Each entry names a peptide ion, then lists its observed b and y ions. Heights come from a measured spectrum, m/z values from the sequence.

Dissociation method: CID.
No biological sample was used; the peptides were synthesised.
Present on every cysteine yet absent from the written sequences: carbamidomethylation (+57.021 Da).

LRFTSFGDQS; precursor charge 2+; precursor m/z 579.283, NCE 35
234.108	83 [y2]
270.192	83 [b2]
376.708	125 [b6++]
406.157	125 [y4]
417.261	42 [b3]
462.732	333 [b8++]
518.309	375 [b4]
522.741	166 [y9++]
526.762	999 [b9++]
553.225	250 [y5]
605.341	208 [b5]
640.257	125 [y6]
741.305	42 [y7]
752.409	416 [b6]
809.430	125 [b7]
888.373	125 [y8]
924.457	333 [b8]

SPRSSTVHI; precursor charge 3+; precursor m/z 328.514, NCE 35
132.102	66 [y1]
171.100	39 [b3++]
185.092	39 [b2]
214.616	66 [b4++]
235.142	736 [y4++]
258.132	118 [b5++]
269.161	118 [y2]
278.658	53 [y5++]
308.656	66 [b6++]
322.174	999 [y6++]
341.193	13 [b3]
368.229	158 [y3]
400.225	329 [y7++]
426.720	434 [b8++]
428.225	53 [b4]
448.751	894 [y8++]
469.277	197 [y4]
515.257	26 [b5]
556.309	26 [y5]

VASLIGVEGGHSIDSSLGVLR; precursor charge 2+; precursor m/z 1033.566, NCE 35
371.229	60 [b4]
387.271	30 [y3]
444.293	90 [y4]
484.313	30 [b5]
510.777	40 [b11++]
523.796	60 [y10++]
541.334	70 [b6]
554.293	20 [b12++]
557.377	80 [y5]
592.325	20 [y11++]
610.835	10 [b13++]
620.836	20 [y12++]
640.403	60 [b7]
644.409	60 [y6]
649.347	40 [y13++]
668.349	30 [b14++]
713.868	50 [y14++]
731.441	999 [y7]
763.402	90 [y15++]
769.445	70 [b8]
791.913	460 [y16++]
826.467	30 [b9]
840.434	30 [b18++]
846.468	430 [y8]
848.455	330 [y17++]
883.488	70 [b10]
889.968	30 [b19++]
904.997	40 [y18++]
948.513	410 [y19++]
959.552	270 [y9]
984.031	80 [y20++]
1020.547	270 [b11]
1046.584	519 [y10]
1107.579	110 [b12]
1183.643	330 [y11]
1220.663	110 [b13]
1240.664	300 [y12]
1297.686	869 [y13]
1335.690	579 [b14]
1422.722	50 [b15]
1426.729	779 [y14]
1509.754	20 [b16]
1525.797	130 [y15]
1582.818	619 [y16]
1622.838	50 [b17]
1679.860	40 [b18]
1695.902	50 [y17]
1778.928	70 [b19]
1892.012	100 [b20]

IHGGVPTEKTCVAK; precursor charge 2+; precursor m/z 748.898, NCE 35
251.150	130 [b2]
308.172	40 [b3]
365.193	30 [b4]
464.262	460 [b5]
477.249	20 [y4]
517.271	40 [y9++]
561.314	10 [b6]
578.297	40 [y5]
623.827	240 [y12++]
640.327	40 [b12++]
662.362	20 [b7]
675.845	80 [b13++]
692.356	310 [y13++]
706.392	60 [y6]
791.405	50 [b8]
835.434	20 [y7]
919.500	30 [b9]
936.482	20 [y8]
1033.535	999 [y9]
1132.603	30 [y10]
1189.625	60 [y11]
1246.646	370 [y12]
1279.646	40 [b12]
1350.683	20 [b13]

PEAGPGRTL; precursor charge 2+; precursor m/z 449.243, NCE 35
227.103	450 [b2]
233.150	10 [y2]
272.166	30 [y5++]
298.140	190 [b3]
300.677	10 [y6++]
333.172	40 [b7++]
355.161	90 [b4]
383.696	110 [b8++]
389.251	20 [y3]
543.325	300 [y5]
600.346	390 [y6]
665.337	20 [b7]
671.383	999 [y7]
766.384	10 [b8]
800.426	140 [y8]

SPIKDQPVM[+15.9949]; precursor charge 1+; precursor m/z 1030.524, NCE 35
298.176	40 [b3]
362.174	80 [y3]
426.271	110 [b4]
490.233	50 [y4]
541.298	120 [b5]
605.260	30 [y5]
669.357	999 [b6]
733.355	300 [y6]
766.409	40 [b7]
846.439	90 [y7]
865.478	629 [b8]
943.492	30 [y8]

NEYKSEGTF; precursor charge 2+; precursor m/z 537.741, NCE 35
166.086	80 [y1]
244.093	340 [b2]
267.134	30 [y2]
324.155	40 [y3]
407.156	200 [b3]
453.198	10 [y4]
455.201	100 [b8++]
480.719	20 [y8++]
622.283	10 [b5]
668.325	280 [y6]
751.326	70 [b6]
808.347	30 [b7]
831.388	999 [y7]
909.395	170 [b8]

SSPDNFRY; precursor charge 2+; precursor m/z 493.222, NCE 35
175.071	20 [b2]
182.081	20 [y1]
402.685	20 [b7++]
406.190	999 [y6++]
485.251	100 [y3]
804.363	20 [b7]
811.373	70 [y6]

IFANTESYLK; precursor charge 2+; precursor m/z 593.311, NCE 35
260.197	20 [y2]
261.160	300 [b2]
332.197	70 [b3]
423.260	30 [y3]
446.240	40 [b4]
510.292	60 [y4]
536.769	80 [y9++]
547.287	20 [b5]
639.335	70 [y5]
676.330	20 [b6]
740.383	90 [y6]
854.425	210 [y7]
925.463	999 [y8]
926.425	380 [b8]
1039.510	30 [b9]
1072.531	90 [y9]

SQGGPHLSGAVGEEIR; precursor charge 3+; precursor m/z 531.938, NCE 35
175.119	30 [y1]
216.098	80 [b2]
273.119	20 [b3]
282.630	30 [b6++]
288.203	50 [y2]
302.158	30 [y5++]
330.141	30 [b4]
339.172	20 [b7++]
351.693	50 [y6++]
382.688	20 [b8++]
387.211	30 [y7++]
411.199	30 [b9++]
415.722	30 [y8++]
417.246	90 [y3]
427.194	30 [b5]
446.717	80 [b10++]
459.238	60 [y9++]
496.251	250 [b11++]
515.780	180 [y10++]
546.288	80 [y4]
564.253	40 [b6]
584.309	20 [y11++]
589.283	40 [b13++]
603.310	370 [y5]
632.836	60 [y12++]
653.805	60 [b14++]
661.347	70 [y13++]
677.337	30 [b7]
689.857	999 [y14++]
702.378	80 [y6]
710.347	40 [b15++]
753.887	20 [y15++]
764.369	30 [b8]
821.390	10 [b9]
830.437	20 [y8]
892.427	70 [b10]
917.469	40 [y9]
991.496	20 [b11]

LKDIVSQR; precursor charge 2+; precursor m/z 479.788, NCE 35
175.119	223 [y1]
242.186	197 [b2]
301.685	158 [y5++]
303.178	26 [y2]
357.213	118 [b3]
390.210	210 [y3]
423.246	276 [y7++]
470.297	368 [b4]
489.278	250 [y4]
569.366	92 [b5]
602.362	223 [y5]
717.389	999 [y6]
784.456	26 [b7]

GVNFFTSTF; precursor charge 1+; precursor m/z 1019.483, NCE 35
418.208	44 [b4]
455.214	55 [y4]
565.277	266 [b5]
602.282	144 [y5]
666.325	477 [b6]
749.350	100 [y6]
753.357	588 [b7]
854.404	999 [b8]
863.393	133 [y7]
962.462	44 [y8]

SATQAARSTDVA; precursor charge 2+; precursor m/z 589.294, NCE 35
189.123	20 [y2]
304.150	20 [y3]
459.220	30 [b5]
459.736	20 [y9++]
492.230	50 [y5]
495.236	310 [b10++]
510.259	70 [y10++]
530.257	220 [b6]
544.770	999 [b11++]
545.778	330 [y11++]
648.331	50 [y6]
686.358	80 [b7]
719.368	40 [y7]
773.390	40 [b8]
790.405	40 [y8]
874.438	80 [b9]
918.464	10 [y9]
989.465	180 [b10]

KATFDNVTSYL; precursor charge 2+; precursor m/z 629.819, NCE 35
295.165	465 [y2]
301.187	23 [b3]
382.197	163 [y3]
439.224	23 [b8++]
448.255	70 [b4]
482.740	46 [b9++]
483.245	349 [y4]
563.282	93 [b5]
564.272	813 [b10++]
582.313	46 [y5]
677.325	46 [b6]
696.356	46 [y6]
776.394	604 [b7]
811.383	46 [y7]
877.441	558 [b8]
958.452	23 [y8]
964.473	999 [b9]
1059.499	23 [y9]
1127.537	372 [b10]